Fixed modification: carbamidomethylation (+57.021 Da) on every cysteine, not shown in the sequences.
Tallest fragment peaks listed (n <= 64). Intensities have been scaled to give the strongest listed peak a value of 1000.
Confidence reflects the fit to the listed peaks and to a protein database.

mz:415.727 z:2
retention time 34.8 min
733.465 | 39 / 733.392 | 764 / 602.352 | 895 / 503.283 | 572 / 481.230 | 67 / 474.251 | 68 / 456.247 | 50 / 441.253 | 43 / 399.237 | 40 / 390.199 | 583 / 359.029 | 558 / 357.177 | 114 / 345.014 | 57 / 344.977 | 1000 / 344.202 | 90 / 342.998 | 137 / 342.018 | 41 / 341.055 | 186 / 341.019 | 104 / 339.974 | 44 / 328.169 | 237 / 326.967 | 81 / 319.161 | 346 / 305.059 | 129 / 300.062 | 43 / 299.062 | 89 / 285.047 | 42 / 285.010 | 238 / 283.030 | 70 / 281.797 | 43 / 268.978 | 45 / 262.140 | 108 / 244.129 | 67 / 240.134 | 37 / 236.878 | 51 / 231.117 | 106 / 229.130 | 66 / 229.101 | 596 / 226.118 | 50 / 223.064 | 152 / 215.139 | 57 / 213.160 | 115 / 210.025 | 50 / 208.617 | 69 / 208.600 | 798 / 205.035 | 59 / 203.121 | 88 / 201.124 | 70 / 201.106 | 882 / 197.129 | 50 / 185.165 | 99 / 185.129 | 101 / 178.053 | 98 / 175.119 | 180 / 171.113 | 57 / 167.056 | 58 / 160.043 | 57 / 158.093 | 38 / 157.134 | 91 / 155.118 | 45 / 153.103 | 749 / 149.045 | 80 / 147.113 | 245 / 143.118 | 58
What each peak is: 147.11 y1 +K; 262.14 y2 +D; 319.16 y3 +G; 390.20 y4 +A; 503.28 y5 +L; 602.35 y6 +V; 733.39 y7 +M; 229.10 b2 +PM; 328.17 b3 +V; 441.25 b4 +L; 244.13 y2-18; 201.11 a2; 157.13 int. LA-28; 185.13 int. LA; 185.17 int. VL-28; 203.12 int. MV-28; 213.16 int. VL; 231.12 int. MV; 344.20 int. MVL; 357.18 int. LAGD
Assignment: PMVLAGDK [almost certain, 99%]
Mods: none; Chemical formula: C36H63N9O11S; Calculated mass: 829.4368 Da; Explained intensity: 50%; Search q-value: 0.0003; Species: Mus musculus

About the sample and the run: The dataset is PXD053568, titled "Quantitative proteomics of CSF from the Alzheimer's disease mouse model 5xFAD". Organism(s): Mus musculus. Recorded for this sample: material: cerebrospinal fluid. Digestion was done with trypsin. Spectra from Q Exactive HF, fragmentation method HCD.